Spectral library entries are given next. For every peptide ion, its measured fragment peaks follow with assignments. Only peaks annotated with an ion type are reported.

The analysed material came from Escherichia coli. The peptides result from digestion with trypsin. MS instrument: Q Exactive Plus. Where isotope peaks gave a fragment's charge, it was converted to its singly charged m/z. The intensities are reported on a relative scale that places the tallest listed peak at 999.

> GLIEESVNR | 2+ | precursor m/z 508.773
143.118   244 a2 / 171.113   86 b2 / 175.119   60 y1 / 215.139   82 int(IE-CO) / 243.135   85 int(IE) / 414.717   39 y7-H2O^2
458.236   78 y4-NH3 / 475.262   218 y4 / 604.305   472 y5 / 733.347   999 y6 / 846.429   205 y7
Match confidence: 0.99

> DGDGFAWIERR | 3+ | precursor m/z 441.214
120.081   276 imm(F) / 145.061   174 a2 / 159.091   47 imm(W) / 166.114   32 y2^2 / 173.055   121 b2 / 175.119   132 y1
258.122   25 int(AW) / 331.220   50 y2 / 380.216   146 y5^2 / 594.803   25 y10-H2O^2 / 603.805   55 y10^2 / 830.465   424 y6
977.531   282 y7 / 1034.553   999 y8 / 1149.582   456 y9
Match confidence: 0.99

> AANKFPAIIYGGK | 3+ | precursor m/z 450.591
115.087   252 a2 / 120.081   273 imm(F) / 129.102   381 y1-H2O / 136.076   151 imm(Y) / 143.082   125 b2 / 147.112   173 y1
186.123   72 y2-H2O / 204.134   190 y2 / 243.144   151 y3-H2O / 261.155   637 y3 / 315.175   113 b6^2 / 385.217   159 b4
390.212   122 int(NKF) / 424.219   999 y4 / 514.276   54 b5-H2O / 532.287   385 b5 / 537.303   821 y5 / 650.387   211 y6
700.378   683 b7 / 721.421   56 y7 / 813.459   275 b8 / 818.476   366 y8 / 965.544   111 y9
Match confidence: 0.99

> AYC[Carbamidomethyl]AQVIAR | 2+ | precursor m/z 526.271
133.043   295 imm(C(cam)) / 136.076   600 imm(Y) / 175.119   365 y1 / 207.113   618 a2 / 232.075   89 int(C[Carbamidomethyl]A) / 235.106   56 b2
395.143   85 b3 / 458.311   137 y4 / 586.366   442 y5 / 657.403   608 y6 / 817.431   999 y7
Match confidence: 0.99